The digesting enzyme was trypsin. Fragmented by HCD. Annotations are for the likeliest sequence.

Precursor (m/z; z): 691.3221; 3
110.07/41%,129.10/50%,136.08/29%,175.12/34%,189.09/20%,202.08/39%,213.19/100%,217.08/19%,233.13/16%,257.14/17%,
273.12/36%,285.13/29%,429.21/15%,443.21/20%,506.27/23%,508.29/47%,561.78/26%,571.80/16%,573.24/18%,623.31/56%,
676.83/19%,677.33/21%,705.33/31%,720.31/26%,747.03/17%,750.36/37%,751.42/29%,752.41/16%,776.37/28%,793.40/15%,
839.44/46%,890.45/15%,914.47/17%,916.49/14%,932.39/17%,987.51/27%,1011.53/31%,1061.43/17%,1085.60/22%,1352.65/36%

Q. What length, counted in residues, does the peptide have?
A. 17 residues long.

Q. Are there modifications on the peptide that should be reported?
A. None to report.

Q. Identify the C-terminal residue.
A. The residue is arginine (R).

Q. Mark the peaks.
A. 175.12 (y1), 508.29 (y4), 623.31 (y5), 914.47 (y7), 1011.53 (y8), 506.27 (y8 2+), 1352.65 (y11), 676.83 (y11 2+), 750.36 (y12 2+), 202.08 (b2), 273.12 (b3), 573.24 (b5), 720.31 (b6), 932.39 (b8), 1061.43 (b9), 561.78 (y9-H2O 2+), 257.14 (internal HF-CO), 285.13 (internal HF), 110.07 (imm(H)), 136.08 (imm(Y)), 677.33 (y11 2+ 13C)

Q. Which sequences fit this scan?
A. SNAYHFPDEPYKDGYIR 99%

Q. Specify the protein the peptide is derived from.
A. Ufm1-specific protease 2 (UFSP2, Q9NUQ7, Homo sapiens), residues 246 to 262.

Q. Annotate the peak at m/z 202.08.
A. The peak at m/z 202.08 is the ion b2, which here means the first 2 residues (SN), charge 1+.